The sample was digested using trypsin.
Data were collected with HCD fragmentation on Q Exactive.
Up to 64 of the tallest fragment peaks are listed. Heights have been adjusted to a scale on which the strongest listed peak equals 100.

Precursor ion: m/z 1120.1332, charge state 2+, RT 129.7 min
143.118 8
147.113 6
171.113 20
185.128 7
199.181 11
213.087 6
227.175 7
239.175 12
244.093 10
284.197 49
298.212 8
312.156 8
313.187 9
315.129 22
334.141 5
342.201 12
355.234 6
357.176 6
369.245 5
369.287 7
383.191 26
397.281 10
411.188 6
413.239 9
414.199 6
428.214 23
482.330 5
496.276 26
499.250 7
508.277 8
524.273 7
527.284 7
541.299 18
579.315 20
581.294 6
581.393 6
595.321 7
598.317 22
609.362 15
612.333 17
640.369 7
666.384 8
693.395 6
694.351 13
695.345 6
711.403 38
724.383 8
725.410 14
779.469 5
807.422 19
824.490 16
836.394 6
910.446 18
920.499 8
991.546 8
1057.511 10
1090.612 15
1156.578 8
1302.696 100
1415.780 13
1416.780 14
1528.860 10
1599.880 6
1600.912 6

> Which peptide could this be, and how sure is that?
VALIDQALIPDVAILDADFVK [0.99]

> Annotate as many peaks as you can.
m/z 147.11: y1
m/z 508.28: y4
m/z 579.32: y5
m/z 807.42: y7
m/z 920.50: y8
m/z 991.55: y9
m/z 1090.61: y10
m/z 1302.70: y12
m/z 1415.78: y13
m/z 1528.86: y14
m/z 1599.88: y15
m/z 171.11: b2
m/z 284.20: b3
m/z 397.28: b4
m/z 640.37: b6
m/z 711.40: b7
m/z 824.49: b8
m/z 693.40: b7-H2O
m/z 143.12: a2
m/z 369.29: a4
m/z 185.13: internal-AL
m/z 199.18: internal-LI-CO
m/z 213.09: internal-PD
m/z 227.18: internal-LI
m/z 244.09: internal-DQ
m/z 298.21: internal-ALI
m/z 312.16: internal-PDV
m/z 313.19: internal-QAL
m/z 315.13: internal-DQA
m/z 334.14: internal-ADF
m/z 342.20: internal-LID
m/z 357.18: internal-IDQ
m/z 383.19: internal-PDVA
m/z 413.24: internal-ALID
m/z 428.21: internal-IDQA
m/z 496.28: internal-PDVAI
m/z 609.36: internal-PDVAIL
m/z 1416.78: y13 13C

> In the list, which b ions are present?
b2, b3, b4, b6, b7 and b8.

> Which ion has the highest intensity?
m/z 1302.696 is y12: the last 12 residues (PDVAILDADFVK), charge 1+.

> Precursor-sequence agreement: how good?
theoretical_mz=1120.1328; error=+0.3 ppm.